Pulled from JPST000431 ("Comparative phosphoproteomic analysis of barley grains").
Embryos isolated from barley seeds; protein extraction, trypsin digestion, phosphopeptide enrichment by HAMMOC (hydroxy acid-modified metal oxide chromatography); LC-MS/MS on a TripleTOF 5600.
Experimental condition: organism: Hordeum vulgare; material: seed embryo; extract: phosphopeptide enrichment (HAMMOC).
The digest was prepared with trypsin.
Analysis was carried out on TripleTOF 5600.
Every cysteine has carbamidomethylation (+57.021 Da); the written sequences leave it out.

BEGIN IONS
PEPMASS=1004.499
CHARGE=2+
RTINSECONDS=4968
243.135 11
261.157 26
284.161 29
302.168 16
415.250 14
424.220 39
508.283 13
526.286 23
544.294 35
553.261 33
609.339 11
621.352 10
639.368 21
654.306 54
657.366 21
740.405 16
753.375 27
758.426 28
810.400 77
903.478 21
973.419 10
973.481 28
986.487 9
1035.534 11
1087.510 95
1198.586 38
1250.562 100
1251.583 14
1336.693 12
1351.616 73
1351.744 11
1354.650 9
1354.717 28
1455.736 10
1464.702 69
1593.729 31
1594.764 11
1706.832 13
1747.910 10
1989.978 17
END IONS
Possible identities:
  TTVLELTYNYGVTEYNK, firm, 99%
Precursor neutral mass: 2006.983 Da
Identified fragments:
243.14  int LE
261.16  y2
284.16  b3-H2O
302.17  b3
415.25  b4
424.22  y3
526.29  b5-H2O
544.29  b5
553.26  y4
639.37  b6-H2O
654.31  y5
740.41  b7-H2O
753.38  y6
758.43  b7
810.40  y7
903.48  b8-H2O
973.48  y8
1035.53  b9
1087.51  y9
1198.59  b10
1250.56  y10
1336.69  b12-H2O
1351.62  y11
1455.74  b13
1464.70  y12
1593.73  y13
1706.83  y14